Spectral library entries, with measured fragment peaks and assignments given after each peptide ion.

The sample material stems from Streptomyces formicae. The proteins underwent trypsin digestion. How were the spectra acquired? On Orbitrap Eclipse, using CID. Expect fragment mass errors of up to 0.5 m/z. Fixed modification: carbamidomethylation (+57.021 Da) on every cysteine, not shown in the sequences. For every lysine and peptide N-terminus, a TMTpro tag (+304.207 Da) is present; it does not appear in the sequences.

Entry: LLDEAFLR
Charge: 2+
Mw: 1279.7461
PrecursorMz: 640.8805
        m/z rel_int (%)  Annotation
-----------------------------------
     635.36       100.0         y5+
     646.44        90.9         b3+
    1120.62        70.2
    1125.60        55.1
     506.28        54.9         y4+
    1123.61        52.2
     775.44        42.8         b4+
     418.27        37.1         b1+
     993.52        33.9         b6+
    1126.58        31.9
    1121.64        30.8
    1124.59        29.9
     846.47        29.6         b5+
    1122.60        28.3
     631.84        27.9 parent-H2O++
     863.48        27.4         y7+
    1119.59        26.8
    1106.64        24.3         b7+
     617.37        23.7     y5-H2O+
     623.24        22.3
     599.73        15.2
    1009.54        14.5
     531.45        13.5         b2+
     588.24        12.4
     618.32        11.3
    1051.59        10.9
     750.40         9.4         y6+
     628.76         8.9
     619.86         8.7
     390.27         8.2         a1+
     550.67         7.8
     605.56         7.2
    1048.65         6.5
     587.47         6.1
     451.31         5.9
     945.49         5.8
     244.08         5.8
     776.37         5.8     b4+ 13C
     626.64         5.8
     520.29         5.7
     636.32         5.7     y5+ 13C
     507.32         5.7     y4+ 13C
     647.41         5.6     b3+ 13C
     462.27         5.5
     567.30         5.5
     606.22         5.3
     896.44         5.3
     271.16         5.3     y2-NH3+
     593.65         5.1
     618.93         5.1
     819.82         5.0
     976.56         5.0
     576.24         4.9
     548.48         4.9
     272.13         4.8
     605.17         4.7
     550.27         4.6
     596.96         4.6
     588.79         4.5
     864.45         4.5     y7+ 13C
     591.31         4.4
     599.30         4.4
    1149.65         4.4
     624.35         4.1
     579.31         4.1
     598.31         4.0
     632.28         4.0
     584.27         3.8
    1127.35         3.8
     605.88         3.8
     230.19         3.7
     747.42         3.6
     419.29         3.5     b1+ 13C
     619.29         3.4
    1154.61         3.4
    1107.57         3.4     b7+ 13C
     629.36         3.3
     233.21         3.3
    1046.58         3.3
     423.75         3.3
    1103.54         3.2
     497.26         3.2
     336.12         3.2
     305.26         3.1
     435.21         3.1         y3+
    1049.67         2.9
    1105.60         2.9
     494.30         2.8
     288.21         2.8         y2+
    1150.59         2.8
     820.25         2.7
     994.60         2.7     b6+ 13C
     261.19         2.6
    1078.71         2.5
    1052.43         2.5
     489.28         2.5     y4-NH3+
     825.29         2.5
     847.45         2.4     b5+ 13C
     856.54         2.4
     759.38         2.4
Match confidence: firm, 99%

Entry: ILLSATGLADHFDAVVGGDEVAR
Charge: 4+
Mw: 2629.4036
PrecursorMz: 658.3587
        m/z rel_int (%)  Annotation
-----------------------------------
     915.58       100.0
     914.99        99.4 y18++ or b15++
     703.33        93.6         y7+
     610.45        68.8      y18+++
     865.47        66.4       b14++
     643.68        45.0
     646.33        40.5         y6+
     865.98        37.8
     643.26        32.3
     802.41        27.1         y8+
     401.66        19.6 y8++ or b5++
     564.35        18.5
     704.33        17.4     y7+ 13C
     640.37        13.3
     451.34        11.6        y9++
     796.00        11.1
     592.81        11.0
     577.25         9.5
     647.27         9.5     y6+ 13C
     577.65         9.5
     402.20         8.7
     965.06         8.2
     866.54         8.1
     644.61         7.3
     964.53         7.0       b16++
     649.40         6.8
     803.46         6.7     y8+ 13C
     507.82         6.2
     829.91         6.1
     906.03         6.0
     864.89         6.0
     819.76         5.8
     589.05         5.7
     567.79         5.6
     539.32         5.2
     906.53         5.1
     819.37         4.9
     641.39         4.6
     584.75         4.5
     623.39         4.2
     595.17         4.2
     474.27         4.1         y4+
     746.45         3.9
     589.43         3.8         y5+
     565.91         3.7
     571.43         3.7
     601.85         3.6
     747.44         3.6
     452.26         3.6
     246.11         3.4         y2+
     537.28         3.3
     576.68         3.2
     584.22         3.2
     609.82         3.2
     762.83         3.2
     597.77         3.1
    1014.59         3.1
     681.47         3.0
     565.29         3.0
     345.19         2.9         y3+
     621.59         2.9
     914.48         2.9
     622.30         2.9
     830.65         2.9
     392.86         2.8
     570.31         2.8
     877.66         2.8
     471.87         2.8
     604.24         2.8
     503.90         2.7
     601.33         2.7
    1058.61         2.6
     683.76         2.4
     609.03         2.4
     637.63         2.4
     901.48         2.3         y9+
     864.05         2.2
     439.10         2.1
     864.38         2.1       y17++
     830.28         2.1
     729.43         2.0
     472.26         1.9
     856.38         1.7
     477.28         1.5
     346.07         1.5
     416.17         1.5
     352.12         1.5
     835.80         1.5
     900.58         1.4
     440.15         1.4
     783.37         1.4
    1130.58         1.4
     302.19         1.4
     705.30         1.3
     878.12         1.3
     702.85         1.3
     401.34         1.3
     884.60         1.3
     993.66         1.2
     871.94         1.2
Match confidence: firm, 99%

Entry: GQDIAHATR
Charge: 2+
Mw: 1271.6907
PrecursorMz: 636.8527
        m/z rel_int (%)  Annotation
-----------------------------------
     627.93       100.0 parent-H2O++
     605.23        20.5         b3+
     668.34        18.0         y6+
     619.29        17.3
     586.34        16.6
     614.81        14.2
    1115.57        14.2
     621.72        14.2
     848.95        13.9
     820.30        13.6
    1112.58        13.2
     601.67        12.5
     577.28        12.1         a3+
     820.95         9.0
    1118.59         7.4
    1116.59         7.1
     849.41         6.9
     618.77         6.5
     877.37         6.4
    1117.61         6.3
     566.21         6.3
     877.88         6.2
     622.87         5.4
     550.71         5.3
     606.81         4.8
    1114.44         4.6
     714.81         4.6
     541.99         4.5
     605.77         4.5
     593.82         4.2
     547.22         4.0
     654.87         3.9
    1111.57         3.7
     566.59         3.6
     615.29         3.3
     613.75         3.0
    1113.56         3.0
     624.71         2.8
     604.25         2.6
     500.25         2.6
     622.47         2.5
     699.47         2.5
     615.96         2.4
     743.90         2.3
    1098.61         2.3         b8+
     549.82         2.3
     269.05         2.2
     614.16         2.2
     475.22         2.1
     579.24         2.1
     848.43         2.1
     597.80         2.0
     568.26         2.0
     463.72         2.0
     743.38         1.9
     555.37         1.9
     564.34         1.9
     579.83         1.9
     591.17         1.9
     499.14         1.9
     213.06         1.8
     540.96         1.8
     597.08         1.7
     718.38         1.7
     562.26         1.7
     849.96         1.6
     789.36         1.5
     305.16         1.5
     212.13         1.5
     443.21         1.4
     715.41         1.4
     878.54         1.4
     714.29         1.3
     882.31         1.3
     926.45         1.3
     771.79         1.2
     970.46         1.2
    1095.58         1.0
Match confidence: firm, 99%

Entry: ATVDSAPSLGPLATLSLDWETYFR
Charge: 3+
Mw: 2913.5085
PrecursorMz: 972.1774
        m/z rel_int (%)  Annotation
-----------------------------------
     849.44       100.0         b6+
    1216.57        98.0         y9+
     850.45        97.8
    1217.56        68.6     y9+ 13C
    1289.13        65.5
     841.43        65.0
     841.93        62.2
    1017.42        50.6
    1016.43        45.3         y7+
     941.95        36.7       y16++
     899.77        36.6
    1034.51        35.5
    1147.60        33.0
    1130.52        32.7
    1218.51        31.6
     851.40        31.5
     840.91        30.5   b15-H2O++
     586.31        29.6         y4+
    1146.57        29.6         b9+
    1289.63        26.6
     934.74        25.7
    1204.66        25.1
    1371.67        23.6
     893.98        22.5       b16++
     842.45        21.8
     784.87        21.6
     485.17        20.7         y3+
     946.71        20.7
    1129.50        20.3         y8+
     885.44        20.1
     857.38        19.5
    1148.59        19.2
     565.20        18.8
     743.41        18.7
    1203.65        18.3        b10+
    1131.45        18.1
     901.40        17.4         y6+
     793.86        17.3
     902.34        17.3
     716.34        17.0
    1165.51        16.9
     856.79        16.9
     942.53        16.6
    1018.49        15.7
    1166.65        15.1
     322.13        14.8         y2+
    1298.14        14.7
     884.94        14.5
     715.32        14.3         y5+
     742.91        14.1
    1205.56        13.9
    1432.67        13.9
     885.90        13.5
    1431.69        13.4
     587.20        12.7     y4+ 13C
     743.86        12.6
     940.95        12.5
    1288.64        12.3
    1033.45        12.3 b8+ or y18++
    1166.09        12.3
     941.42        11.5
     937.82        11.4
    1157.05        11.3
     858.12        11.0
     778.67        11.0
    1035.03        10.7
     903.43        10.6
     737.37        10.3
     856.40        10.3       y14++
    1101.49        10.2
     486.24        10.2
    1101.07        10.1       b19++
     920.48        10.1
     856.04        10.0
     794.45         9.9
     932.99         9.8
     937.41         9.8
    1102.03         9.7
    1033.95         9.7
    1331.51         9.5
    1330.58         9.3
    1025.50         9.2
     793.40         9.1       b14++
     955.07         9.1
     894.50         8.9
    1298.60         8.7
     832.56         8.5
    1372.12         8.3
     784.33         8.1
    1207.57         8.1
    1482.76         8.0
     622.33         7.9
     952.88         7.8
     602.76         7.8
     833.40         7.5
     954.74         7.5
     636.42         7.3
    1156.58         7.1
    1015.46         7.1     b8-H2O+
     950.50         6.9       b17++
Match confidence: firm, 99%